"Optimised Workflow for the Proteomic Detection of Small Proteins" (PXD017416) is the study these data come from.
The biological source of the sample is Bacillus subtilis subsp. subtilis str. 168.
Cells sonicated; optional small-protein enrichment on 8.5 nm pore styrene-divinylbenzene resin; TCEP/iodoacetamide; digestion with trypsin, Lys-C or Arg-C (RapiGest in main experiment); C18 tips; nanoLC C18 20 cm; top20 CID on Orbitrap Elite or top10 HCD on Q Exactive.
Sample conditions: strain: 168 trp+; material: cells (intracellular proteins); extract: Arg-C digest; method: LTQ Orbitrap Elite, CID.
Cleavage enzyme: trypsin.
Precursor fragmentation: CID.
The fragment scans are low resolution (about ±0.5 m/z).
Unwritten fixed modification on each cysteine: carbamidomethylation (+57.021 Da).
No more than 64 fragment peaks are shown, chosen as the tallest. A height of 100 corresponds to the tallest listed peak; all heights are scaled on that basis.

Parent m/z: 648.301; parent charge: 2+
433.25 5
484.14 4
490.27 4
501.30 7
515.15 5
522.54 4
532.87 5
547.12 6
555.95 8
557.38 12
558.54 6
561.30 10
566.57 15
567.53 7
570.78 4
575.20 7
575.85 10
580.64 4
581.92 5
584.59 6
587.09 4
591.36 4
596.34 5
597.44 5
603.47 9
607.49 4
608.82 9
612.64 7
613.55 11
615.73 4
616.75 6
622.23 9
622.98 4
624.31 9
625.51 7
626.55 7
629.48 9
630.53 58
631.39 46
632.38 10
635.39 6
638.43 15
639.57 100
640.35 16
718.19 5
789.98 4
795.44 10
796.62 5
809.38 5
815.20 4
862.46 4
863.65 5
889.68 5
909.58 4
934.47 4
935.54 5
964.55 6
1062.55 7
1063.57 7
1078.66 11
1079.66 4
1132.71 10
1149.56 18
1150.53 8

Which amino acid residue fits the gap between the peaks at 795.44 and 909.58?
Here the gap is 114.14, a match for asparagine (N) with its residue mass of 114.04.

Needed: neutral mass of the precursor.
The neutral mass is 1294.587 Da, from (m/z − 1.00728) × 2.

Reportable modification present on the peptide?
No, nothing to report.

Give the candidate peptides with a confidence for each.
{"ANSNNFSKTNAQ": 0.99}

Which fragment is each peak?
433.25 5 y4
484.14 4 b5-NH3
490.27 4 unassigned
501.30 7 b5
515.15 5 unassigned
522.54 4 unassigned
532.87 5 unassigned
547.12 6 unassigned
555.95 8 unassigned
557.38 12 unassigned
558.54 6 unassigned
561.30 10 y5
566.57 15 unassigned
567.53 7 unassigned
570.78 4 unassigned
575.20 7 unassigned
575.85 10 unassigned
580.64 4 unassigned
581.92 5 unassigned
584.59 6 unassigned
587.09 4 unassigned
591.36 4 unassigned
596.34 5 unassigned
597.44 5 unassigned
603.47 9 unassigned
607.49 4 unassigned
608.82 9 unassigned
612.64 7 unassigned
613.55 11 unassigned
615.73 4 unassigned
616.75 6 unassigned
622.23 9 unassigned
622.98 4 unassigned
624.31 9 unassigned
625.51 7 unassigned
626.55 7 unassigned
629.48 9 unassigned
630.53 58 unassigned
631.39 46 unassigned
632.38 10 unassigned
635.39 6 unassigned
638.43 15 unassigned
639.57 100 precursor-H2O++
640.35 16 unassigned
718.19 5 unassigned
789.98 4 unassigned
795.44 10 y7
796.62 5 y7 iso1
809.38 5 unassigned
815.20 4 unassigned
862.46 4 unassigned
863.65 5 unassigned
889.68 5 unassigned
909.58 4 y8
934.47 4 unassigned
935.54 5 unassigned
964.55 6 b9
1062.55 7 unassigned
1063.57 7 unassigned
1078.66 11 b10
1079.66 4 b10 iso1
1132.71 10 unassigned
1149.56 18 b11
1150.53 8 b11 iso1

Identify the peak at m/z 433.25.
The annotation at m/z 433.25 is y4, which stands for the last 4 residues (TNAQ), charge 1+.

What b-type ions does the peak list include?
b5, b9, b10 and b11.